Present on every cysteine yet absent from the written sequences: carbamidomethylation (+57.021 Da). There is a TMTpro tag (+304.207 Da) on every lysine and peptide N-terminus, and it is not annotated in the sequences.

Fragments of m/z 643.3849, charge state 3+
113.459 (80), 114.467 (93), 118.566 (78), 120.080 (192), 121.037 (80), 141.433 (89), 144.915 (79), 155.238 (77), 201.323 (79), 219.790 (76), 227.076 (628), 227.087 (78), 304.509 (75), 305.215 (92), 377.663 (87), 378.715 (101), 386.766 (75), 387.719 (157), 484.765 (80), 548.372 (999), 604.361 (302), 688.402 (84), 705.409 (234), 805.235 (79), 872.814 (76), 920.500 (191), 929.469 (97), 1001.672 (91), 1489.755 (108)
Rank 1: AIDTSQLFSIPK
Assignment confidence: 90%
Runners-up: -
Calculated monoisotopic mass: 1927.1276 Da
Error: +2.8 ppm
Intensity explained: 44%
Bonds covered: 4 of 11
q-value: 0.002
Peaks accounted for: y2+ (548.372); b3+ (604.361); b4+ (705.409); b6+ (920.500); imm. F (120.080); tag ion (305.215)

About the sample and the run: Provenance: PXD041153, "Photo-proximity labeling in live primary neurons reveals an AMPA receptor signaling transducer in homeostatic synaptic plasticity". The sample was obtained from Rattus norvegicus. Photo-proximity labeling with antibody-conjugated flavin photocatalysts was used in live primary rat neurons to biotinylate and recover proteins near the GluA1 subunit of AMPA receptors. Enriched proteins were quantified by TMT multiplexed proteomics to find interactors, leading to a calcium sensor involved in homeostatic plasticity. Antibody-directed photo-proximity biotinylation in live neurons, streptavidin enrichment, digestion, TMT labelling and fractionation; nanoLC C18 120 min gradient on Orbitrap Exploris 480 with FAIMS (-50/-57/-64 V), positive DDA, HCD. Experimental condition: material: primary neurons. Digestion enzyme: trypsin. The data come from Orbitrap Exploris 480. Where isotope peaks gave a fragment's charge, it was converted to its singly charged m/z.